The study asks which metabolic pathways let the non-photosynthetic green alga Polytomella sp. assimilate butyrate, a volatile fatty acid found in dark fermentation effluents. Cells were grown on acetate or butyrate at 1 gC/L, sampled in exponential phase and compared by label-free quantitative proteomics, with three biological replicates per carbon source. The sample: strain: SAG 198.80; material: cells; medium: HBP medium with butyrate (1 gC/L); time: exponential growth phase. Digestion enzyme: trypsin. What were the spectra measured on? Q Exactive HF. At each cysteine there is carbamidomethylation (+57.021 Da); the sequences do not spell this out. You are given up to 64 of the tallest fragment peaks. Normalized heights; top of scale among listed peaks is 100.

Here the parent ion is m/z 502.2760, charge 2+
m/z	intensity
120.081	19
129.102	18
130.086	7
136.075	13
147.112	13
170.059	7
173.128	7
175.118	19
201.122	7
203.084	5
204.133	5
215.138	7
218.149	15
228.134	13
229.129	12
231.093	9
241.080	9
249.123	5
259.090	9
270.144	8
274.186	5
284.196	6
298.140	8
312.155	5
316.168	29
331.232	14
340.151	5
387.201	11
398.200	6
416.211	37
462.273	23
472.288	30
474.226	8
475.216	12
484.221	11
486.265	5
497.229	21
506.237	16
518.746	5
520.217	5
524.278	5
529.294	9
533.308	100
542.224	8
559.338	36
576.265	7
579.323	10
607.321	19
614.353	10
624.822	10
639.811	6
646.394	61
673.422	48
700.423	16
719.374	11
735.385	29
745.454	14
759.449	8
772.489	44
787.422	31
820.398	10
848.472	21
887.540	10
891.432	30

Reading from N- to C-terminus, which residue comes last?
The residue is lysine (K).

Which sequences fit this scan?
EEVIAMLAK (confident, 99%)

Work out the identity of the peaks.
129.102 (y1-H2O), 130.086 (y1-NH3), 147.112 (y1), 201.122 (y2-NH3), 218.149 (y2), 231.093 (a2), 241.080 (b2-H2O), 259.090 (b2), 284.196 (internal VIA), 316.168 (internal IAM), 331.232 (y3), 340.151 (b3-H2O), 387.201 (internal AMLA), 462.273 (y4), 533.308 (y5), 646.394 (y6), 745.454 (y7)

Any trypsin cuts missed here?
No site was missed.

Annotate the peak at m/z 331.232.
It is y3 at m/z 331.232: the last 3 residues (LAK), charge 1+.